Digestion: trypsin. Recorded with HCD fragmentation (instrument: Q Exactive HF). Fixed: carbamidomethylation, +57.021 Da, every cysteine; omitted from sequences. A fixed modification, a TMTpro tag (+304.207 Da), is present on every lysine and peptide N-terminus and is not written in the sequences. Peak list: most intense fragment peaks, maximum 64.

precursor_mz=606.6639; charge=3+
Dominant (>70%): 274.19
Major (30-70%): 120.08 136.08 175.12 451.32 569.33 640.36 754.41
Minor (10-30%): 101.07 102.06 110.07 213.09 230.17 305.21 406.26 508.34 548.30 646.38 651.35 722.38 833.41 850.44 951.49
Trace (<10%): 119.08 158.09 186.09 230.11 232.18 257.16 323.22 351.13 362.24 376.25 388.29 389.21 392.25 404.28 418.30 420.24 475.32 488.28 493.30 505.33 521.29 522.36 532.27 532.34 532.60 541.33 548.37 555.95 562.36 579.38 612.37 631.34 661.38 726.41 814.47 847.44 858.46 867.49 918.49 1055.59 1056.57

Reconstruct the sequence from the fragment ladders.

Precursor m/z = 606.6639, charge = 3+, neutral mass = 1816.970 Da.

y series, C-terminal end first, starting from the mass of water plus a proton (19.018):
y1 175.12: +156.10 = R
y2 274.19: +99.07 = V
y3 389.21: +115.02 = D
y4 488.28: +99.07 = V
y5 651.35: +163.07 = Y
y6 722.38: +71.03 = A
y7 850.44: +128.06 = Q
y8 951.49: +101.05 = T
Gap between the last y ion and the whole peptide (MH+): 866.49 = a stretch that the mass alone does not identify

b series, reading in from the N-terminus, initial value a proton (1.007):
b1 406.26: +405.25 = T with the terminal +304.21
b2 569.33: +163.07 = Y
b3 640.36: +71.03 = A
b4 754.41: +114.05 = N
b5 867.49: +113.08 = L/I

The sequence assigned to this spectrum is TYANLTQAYVDVR, and its computed mass is 1816.964 Da. The ladders do not distinguish L from I.

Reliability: 99%
Peak labels:
ion	m/z
y1	175.12
y2	274.19
y3	389.21
y4	488.28
y5	651.35
y6	722.38
y7	850.44
y8	951.49
b1	406.26
b2	569.33
b3	640.36
b4	754.41
b5	867.49
y1-NH3	158.09
y2-NH3	257.16
y7-NH3	833.41
a2	541.33
a3	612.37
a4	726.41
internal AN	186.09
internal TQ	230.11
Imm-Q	101.07
Imm-Y	136.08
tag ion	305.21